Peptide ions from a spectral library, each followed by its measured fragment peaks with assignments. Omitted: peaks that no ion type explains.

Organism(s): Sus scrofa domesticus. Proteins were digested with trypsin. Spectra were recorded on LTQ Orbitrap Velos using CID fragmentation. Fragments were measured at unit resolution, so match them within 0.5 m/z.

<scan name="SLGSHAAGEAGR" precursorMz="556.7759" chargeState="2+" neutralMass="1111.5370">
<MZ>456.9 631.4 547.9 384.8 489.3 768.4 912.5 535.3 632.4 303.2 482.3 810.4 464.3 513.5 428.3 624.4 525.3 560.3 447.9 454.3 490.3 769.5 913.5 536.3 432.4 606.3 855.5 561.4 811.4 465.4 881.5 483.3 543.3 625.4 258.1 596.4 938.5 792.4 175.2 681.5 327.2 232.2 856.5 882.5</MZ>
<relInt>999 985 696 492 438 311 260 256 239 232 225 177 174 174 152 151 140 136 134 116 105 105 87 80 52 51 50 49 44 44 40 40 40 39 32 31 31 30 28 24 23 22 18 16</relInt>
<ion>"y10 2+" "y7" "prec-H2O 2+" "y8 2+" "y5" "y8" "y10" "b6-H2O" "y7 13C" "y3" "b5" "b9" "b5-H2O" "y11 2+" "y9 2+" "b7" "a6" "y6" "y10-H2O 2+" "a5" "y5 13C" "y8 13C" "y10 13C" "b6-H2O 13C" "y4" "b7-H2O" "y9" "y6 13C" "b9 13C" "b5-H2O 13C" "b10" "b5 13C" "y6-NH3" "b7 13C" "b3" "a7" "b11" "b9-H2O" "y1" "b8" "b4-H2O" "y2" "y9 13C" "b10 13C"</ion>
</scan>
Reliability: confident